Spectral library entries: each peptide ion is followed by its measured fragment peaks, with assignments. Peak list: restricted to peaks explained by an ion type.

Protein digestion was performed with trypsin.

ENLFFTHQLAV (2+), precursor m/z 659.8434
(102.0551 211) = a1
(118.0861 309) = y1
(120.0804 684) = immonium F
(189.1233 331) = y2
(226.0820 590) = b2-H2O
(244.0944 999) = b2
(339.1658 412) = b3-H2O
(357.1763 259) = b3
(367.1745 272) = internal THQ
(514.2448 516) = internal FTHQ
(815.4421 219) = y7
(871.4116 201) = b7-H2O
(962.5136 214) = y8
(999.4714 446) = b8-H2O
(1017.4767 247) = b8
Est. probability: 99%

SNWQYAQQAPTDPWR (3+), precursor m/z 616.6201
(136.0754 73) = immonium Y
(159.0907 218) = immonium W
(175.1169 69) = y1
(200.1036 62) = internal AQ
(202.0822 87) = b2
(363.1659 53) = internal QYA
(388.1618 64) = b3
(458.2515 590) = y3
(516.2156 69) = b4
(674.3232 111) = y5
(679.2841 113) = b5
(733.2945 71) = b6-NH3
(750.3201 77) = b6
(771.3785 999) = y6
(842.4167 168) = y7
(970.4727 81) = y8
Est. probability: 99%